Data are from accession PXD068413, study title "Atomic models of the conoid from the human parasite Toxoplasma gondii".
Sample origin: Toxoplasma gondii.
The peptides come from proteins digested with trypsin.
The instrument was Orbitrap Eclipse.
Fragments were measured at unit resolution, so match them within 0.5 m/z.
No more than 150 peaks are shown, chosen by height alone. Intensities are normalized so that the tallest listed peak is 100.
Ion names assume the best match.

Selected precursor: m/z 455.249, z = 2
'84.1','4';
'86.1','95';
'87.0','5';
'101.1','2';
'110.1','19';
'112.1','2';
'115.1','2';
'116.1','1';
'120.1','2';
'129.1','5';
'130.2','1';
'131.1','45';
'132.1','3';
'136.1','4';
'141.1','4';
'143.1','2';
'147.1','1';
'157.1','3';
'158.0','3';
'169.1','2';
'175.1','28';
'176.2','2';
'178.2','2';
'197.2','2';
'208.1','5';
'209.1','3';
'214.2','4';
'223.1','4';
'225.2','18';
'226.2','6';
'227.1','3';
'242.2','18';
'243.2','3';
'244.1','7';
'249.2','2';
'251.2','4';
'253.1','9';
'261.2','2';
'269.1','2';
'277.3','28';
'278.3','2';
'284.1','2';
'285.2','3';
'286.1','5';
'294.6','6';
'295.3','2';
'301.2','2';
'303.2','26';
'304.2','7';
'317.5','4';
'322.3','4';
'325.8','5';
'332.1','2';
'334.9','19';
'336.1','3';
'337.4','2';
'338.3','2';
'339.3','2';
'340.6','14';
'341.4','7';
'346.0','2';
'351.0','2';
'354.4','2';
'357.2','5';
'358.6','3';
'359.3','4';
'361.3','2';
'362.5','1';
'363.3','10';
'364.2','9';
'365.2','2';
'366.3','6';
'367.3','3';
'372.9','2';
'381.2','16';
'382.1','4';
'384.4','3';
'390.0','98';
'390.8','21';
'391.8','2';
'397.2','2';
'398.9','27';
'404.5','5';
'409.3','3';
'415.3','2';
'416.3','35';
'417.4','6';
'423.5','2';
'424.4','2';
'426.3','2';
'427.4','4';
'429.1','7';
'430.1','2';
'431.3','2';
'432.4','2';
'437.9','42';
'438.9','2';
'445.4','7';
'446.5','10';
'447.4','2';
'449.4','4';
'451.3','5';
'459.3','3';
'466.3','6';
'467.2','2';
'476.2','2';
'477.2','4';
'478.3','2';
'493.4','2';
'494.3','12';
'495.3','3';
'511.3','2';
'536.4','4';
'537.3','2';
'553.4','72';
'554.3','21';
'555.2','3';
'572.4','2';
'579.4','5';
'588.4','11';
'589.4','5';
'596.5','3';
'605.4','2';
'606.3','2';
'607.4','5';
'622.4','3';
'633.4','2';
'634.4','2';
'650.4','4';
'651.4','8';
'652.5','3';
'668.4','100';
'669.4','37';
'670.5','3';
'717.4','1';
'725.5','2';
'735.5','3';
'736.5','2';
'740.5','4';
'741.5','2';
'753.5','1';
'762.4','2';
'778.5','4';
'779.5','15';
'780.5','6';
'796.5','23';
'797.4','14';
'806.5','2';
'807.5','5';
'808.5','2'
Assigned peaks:
110.1	immonium H
175.1	y1
225.2	b2-NH3
242.2	b2
277.3	y4++
285.2	y2-H2O
303.2	y2
334.9	y5++
357.2	b3
398.9	y6++
416.3	y3
417.4	y3 M+1
446.5	p-H2O++
477.2	b4-NH3
478.3	b4-NH3 M+1
494.3	b4
495.3	b4 M+1
536.4	y4-NH3
537.3	y4-NH3 M+1
553.4	y4
554.3	y4 M+1
607.4	b5
650.4	y5-H2O
651.4	y5-NH3
652.5	y5-NH3 M+1
668.4	y5
669.4	y5 M+1
735.5	b6
778.5	y6-H2O
779.5	y6-NH3
780.5	y6-NH3 M+1
796.5	y6
797.4	y6 M+1
Best hit: LQDHIQR (0.98)
Mods: none
Calculated monoisotopic mass: 908.4828 Da
Backbone bonds with an ion: 6 of 6
Taxon: Toxoplasma gondii
Measured neutral mass: 908.483 Da
Residues the ladder does not order: none